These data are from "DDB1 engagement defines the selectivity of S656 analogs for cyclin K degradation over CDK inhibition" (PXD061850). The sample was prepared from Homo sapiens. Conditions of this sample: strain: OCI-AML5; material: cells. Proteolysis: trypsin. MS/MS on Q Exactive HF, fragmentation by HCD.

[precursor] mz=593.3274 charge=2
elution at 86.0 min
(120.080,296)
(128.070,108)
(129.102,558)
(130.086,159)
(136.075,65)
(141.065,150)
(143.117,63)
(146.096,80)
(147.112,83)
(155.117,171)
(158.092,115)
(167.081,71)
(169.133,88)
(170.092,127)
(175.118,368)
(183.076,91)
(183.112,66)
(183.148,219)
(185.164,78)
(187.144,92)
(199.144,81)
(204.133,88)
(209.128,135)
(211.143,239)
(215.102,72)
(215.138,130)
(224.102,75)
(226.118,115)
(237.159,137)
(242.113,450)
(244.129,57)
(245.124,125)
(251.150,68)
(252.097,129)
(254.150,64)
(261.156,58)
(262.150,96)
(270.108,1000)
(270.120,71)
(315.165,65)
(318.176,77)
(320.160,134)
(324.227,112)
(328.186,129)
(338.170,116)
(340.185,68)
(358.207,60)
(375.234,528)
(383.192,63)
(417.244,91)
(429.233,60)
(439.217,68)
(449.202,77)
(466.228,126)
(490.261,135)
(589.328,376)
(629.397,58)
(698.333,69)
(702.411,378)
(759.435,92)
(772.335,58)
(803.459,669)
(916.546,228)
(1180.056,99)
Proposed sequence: [+26.0157]-ENITIVDISR
Match confidence: 90%
Calculated mass: 1184.6401 Da; Source protein: Transmembrane protein 126A (TMEM126A, Q9H061); Protein positions: 10-19; Protein's organism: Homo sapiens; Order taken from the database: E1-N2
Annotated peaks: {"y1": 175.118, "y2": 262.150, "y3": 375.234, "y4": 490.261, "y5": 589.328, "y6": 702.411, "y7": 803.459, "y8": 916.546, "b2": 270.108, "b3": 383.192, "y1-NH3": 158.092, "y2-NH3": 245.124, "y3-NH3": 358.207, "b2-H2O": 252.097, "b4-H2O": 466.228, "a1": 128.070, "a2": 242.113, "internal-IT-CO": 187.144, "internal-VD": 215.102, "internal-IT": 215.138, "internal-IVD": 328.186, "internal-TIVD": 429.233}